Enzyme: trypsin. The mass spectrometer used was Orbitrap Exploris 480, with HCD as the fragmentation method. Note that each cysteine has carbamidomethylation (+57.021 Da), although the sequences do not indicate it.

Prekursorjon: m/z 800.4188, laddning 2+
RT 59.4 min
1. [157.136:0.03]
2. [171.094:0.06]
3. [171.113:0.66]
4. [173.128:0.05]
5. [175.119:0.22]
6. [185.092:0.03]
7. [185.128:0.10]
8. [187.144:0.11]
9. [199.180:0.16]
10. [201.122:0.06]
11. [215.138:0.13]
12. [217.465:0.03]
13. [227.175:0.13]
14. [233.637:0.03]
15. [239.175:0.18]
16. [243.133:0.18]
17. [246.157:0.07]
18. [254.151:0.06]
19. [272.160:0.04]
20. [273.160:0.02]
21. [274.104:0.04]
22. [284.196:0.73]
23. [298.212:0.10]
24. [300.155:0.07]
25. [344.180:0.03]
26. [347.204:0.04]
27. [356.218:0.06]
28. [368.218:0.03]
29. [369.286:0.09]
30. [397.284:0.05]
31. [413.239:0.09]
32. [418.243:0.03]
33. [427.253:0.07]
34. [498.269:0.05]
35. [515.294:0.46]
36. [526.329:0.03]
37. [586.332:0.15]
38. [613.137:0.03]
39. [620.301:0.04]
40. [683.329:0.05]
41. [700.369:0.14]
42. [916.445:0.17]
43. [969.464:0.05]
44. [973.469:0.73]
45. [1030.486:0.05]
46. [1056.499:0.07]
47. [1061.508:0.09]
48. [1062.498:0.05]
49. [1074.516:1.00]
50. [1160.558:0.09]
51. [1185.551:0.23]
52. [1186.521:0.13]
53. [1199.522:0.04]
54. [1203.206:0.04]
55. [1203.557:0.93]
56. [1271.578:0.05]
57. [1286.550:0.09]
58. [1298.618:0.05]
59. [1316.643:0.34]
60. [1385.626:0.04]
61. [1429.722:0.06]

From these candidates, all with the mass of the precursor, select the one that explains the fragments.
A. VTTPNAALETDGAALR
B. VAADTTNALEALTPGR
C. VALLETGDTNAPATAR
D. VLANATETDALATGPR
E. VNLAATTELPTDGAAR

Answer: C

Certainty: secure
Marked peaks: {"y1": 175.119, "y2": 246.157, "y3": 347.204, "y4": 418.243, "y5": 515.294, "y6": 586.332, "y7": 700.369, "y9": 916.445, "y10": 973.469, "y11": 1074.516, "y12": 1203.557, "y13": 1316.643, "y14": 1429.722, "b2": 171.113, "b3": 284.196, "b4": 397.284, "b5": 526.329, "y5-NH3": 498.269, "y11-H2O": 1056.499, "y12-H2O": 1185.551, "y12-NH3": 1186.521, "y13-H2O": 1298.618, "a4": 369.286, "internal-AL": 185.128, "internal-LL-CO": 199.180, "internal-LE-CO": 215.138, "internal-LL": 227.175, "internal-LE": 243.133, "internal-TGD": 274.104, "internal-ALL": 298.212, "internal-LET": 344.180, "internal-LLE": 356.218, "internal-ALLE": 427.253}